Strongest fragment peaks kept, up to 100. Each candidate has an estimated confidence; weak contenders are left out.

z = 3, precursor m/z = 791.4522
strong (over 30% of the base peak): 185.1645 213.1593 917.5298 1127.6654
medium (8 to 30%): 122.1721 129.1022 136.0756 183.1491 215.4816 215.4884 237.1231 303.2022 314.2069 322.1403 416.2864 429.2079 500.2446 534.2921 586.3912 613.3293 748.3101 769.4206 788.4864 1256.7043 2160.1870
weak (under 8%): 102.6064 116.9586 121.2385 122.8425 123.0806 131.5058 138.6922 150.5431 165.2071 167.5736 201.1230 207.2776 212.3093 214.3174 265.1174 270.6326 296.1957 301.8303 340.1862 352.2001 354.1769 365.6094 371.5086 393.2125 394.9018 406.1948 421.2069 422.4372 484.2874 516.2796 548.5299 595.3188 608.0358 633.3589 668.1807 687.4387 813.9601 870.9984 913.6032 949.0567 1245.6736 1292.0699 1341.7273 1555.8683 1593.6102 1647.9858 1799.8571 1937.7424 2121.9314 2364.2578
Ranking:
#1 LVTYGVLAGNKEPIETTGLIGVK, 0.99
Molecular formula: C108H182N26O33 | Theoretical neutral mass: 2371.3363 Da | Precursor mass error: -0.6 ppm | Bond coverage: 14 of 22 | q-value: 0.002 | Taxon: Synechocystis sp. | Measured neutral mass: 2371.335 Da
Labelled peaks:
- 129.10: y1-H2O
- 136.08: imm(Y)
- 185.16: a2
- 201.12: int. VT
- 213.16: b2
- 237.12: int. TY-CO
- 265.12: int. TY
- 296.20: b3-H2O
- 303.20: y3
- 314.21: b3
- 322.14: int. TYG
- 340.19: int. EPI
- 416.29: y4
- 421.21: int. VTYG
- 429.21: int. GNKE
- 516.28: b5-H2O
- 534.29: b5
- 586.39: y6
- 633.36: b6
- 687.44: y7
- 788.49: y8
- 813.96: y16^2
- 917.53: y9
- 1127.67: y11
- 1245.67: b12
- 1256.70: y12
- 1555.87: y15
- 2160.19: y21

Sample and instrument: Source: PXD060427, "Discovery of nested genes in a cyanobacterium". Taxonomy: Synechocystis sp. PCC 6803. The sample: strain: PCC 6803 wild type; material: cells; genotype: wild type carrying rhamnose-inducible FLAG-tagged protein plasmid; medium: CD medium, high-density cultivation; time: 24 h after rhamnose induction; extract: anti-FLAG co-immunoprecipitation eluate. The enzyme used for digestion was trypsin. Acquired on Q Exactive HF. The software merged each recognised isotope cluster into one peak at charge 1.